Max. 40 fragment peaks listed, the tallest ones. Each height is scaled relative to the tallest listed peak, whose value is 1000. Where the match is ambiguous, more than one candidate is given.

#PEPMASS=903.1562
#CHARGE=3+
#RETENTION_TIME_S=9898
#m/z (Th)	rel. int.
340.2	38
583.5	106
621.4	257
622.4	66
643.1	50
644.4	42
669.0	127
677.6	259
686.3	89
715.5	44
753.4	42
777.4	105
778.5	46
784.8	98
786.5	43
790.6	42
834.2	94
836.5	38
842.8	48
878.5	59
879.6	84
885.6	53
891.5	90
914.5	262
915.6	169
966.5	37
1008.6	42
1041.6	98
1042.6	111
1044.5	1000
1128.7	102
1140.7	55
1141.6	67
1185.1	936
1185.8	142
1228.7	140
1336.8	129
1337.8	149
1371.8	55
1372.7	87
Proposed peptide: (tmt)-IDSVAAQPTATSPVVYTRPAISSF, 99%
Mods: a TMT 6/10/11-plex tag on the N-terminus; Formula: C119[13C]4H196N29[15N]O38; Explained intensity: 74%; Bonds covered: 13 of 23; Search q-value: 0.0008; Protein: Nuclear pore complex protein Nup153 (NUP153, P49790); Location: 622-645; Neutral mass: 2706.447 Da; Specificity: one end was not made by the enzyme
Peak identities: b18²⁺ (1044.5), b21²⁺ (1185.1), b7 (914.5), b12-H2O²⁺ (677.6), y6 (621.4), b22²⁺ (1228.7), y12 (1336.8), y12²⁺ (669.0), y7 (777.4), y9 (1041.6), b14²⁺ (784.8), b15²⁺ (834.2), b12²⁺ (686.3), y6 M+1 (622.4), y8 (878.5), b12 (1371.8), y10 (1140.7), b11²⁺ (643.1), y7 M+1 (778.5), b5 (715.5), b6 (786.5), b4 (644.4), y3 (340.2)

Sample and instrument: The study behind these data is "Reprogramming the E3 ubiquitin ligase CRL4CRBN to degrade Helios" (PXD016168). The specimen is from Homo sapiens. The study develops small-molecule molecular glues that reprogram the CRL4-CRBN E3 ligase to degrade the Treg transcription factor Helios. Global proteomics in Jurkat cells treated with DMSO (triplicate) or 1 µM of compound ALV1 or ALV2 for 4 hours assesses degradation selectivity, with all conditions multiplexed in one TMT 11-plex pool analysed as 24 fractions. Sample details: run type: fraction series; strain: Jurkat; material: cells; health: T-cell acute lymphoblastic leukemia cell line; time: 4 hours; tmt channels: vehicle (DMSO) x3, ALV1 1 µM, ALV2 1 µM; fraction: 23. Peptides were produced with trypsin as the protease. Tandem mass spectra were obtained on Orbitrap Fusion Lumos by means of CID fragmentation. Fragments were measured at unit resolution, so match them within 0.5 m/z.